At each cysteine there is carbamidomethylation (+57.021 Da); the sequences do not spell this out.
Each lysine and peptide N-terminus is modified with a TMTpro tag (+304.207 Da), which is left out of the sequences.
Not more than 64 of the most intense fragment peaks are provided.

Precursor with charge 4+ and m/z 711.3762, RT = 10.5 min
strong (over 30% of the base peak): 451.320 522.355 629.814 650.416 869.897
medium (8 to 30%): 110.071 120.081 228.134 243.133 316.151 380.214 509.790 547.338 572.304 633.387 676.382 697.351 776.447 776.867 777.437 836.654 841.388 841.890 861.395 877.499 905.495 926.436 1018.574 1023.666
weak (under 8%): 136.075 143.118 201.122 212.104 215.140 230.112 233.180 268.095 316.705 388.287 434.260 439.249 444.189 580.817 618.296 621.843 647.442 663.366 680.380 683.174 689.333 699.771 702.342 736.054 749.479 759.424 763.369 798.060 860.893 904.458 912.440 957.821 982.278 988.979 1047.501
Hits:
- GATELTHEDYMEGILEVQAK (prob. 0.99)
Formula: C112[13C]14H202N26[15N]4O41S; Calculated mass: 2841.4716 Da; Precursor mass error: +1.5 ppm; Explained intensity: 62%; Bonds covered: 13 of 19; Source protein: 26S proteasome regulatory subunit 6A (PSMC3, P17980); Location: 411-430; Protein's organism: Homo sapiens; Neutral mass: 2841.476 Da; Order not fixed by the main ion series: G1-E4, H7-E8, Y10-M11, L15-E16
Peak identities: H immonium (110.071), Y immonium (136.075), LT internal (215.140), VQ internal (228.134), EL internal (243.133), y_1 (451.320), y_2 (522.355), b_8 2+ (572.304), b_9 2+ (629.814), y_3-NH3 (633.387), y_3 (650.416), b_4 (663.366), b_10-H2O 2+ (702.342), y_4 (749.479), b_5 (776.447), b_11 2+ (776.867), b_12 2+ (841.388), b_12 2+ 13C (841.890), b_13-H2O 2+ (860.893), b_13-H2O 2+ 13C (861.395), b_13 2+ (869.897), b_6 (877.499), b_14 2+ (926.436), b_16 2+ (1047.501)

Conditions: The specimen is from Homo sapiens. Proteins were subjected to digestion with trypsin. Instrument: Orbitrap Astral, HCD.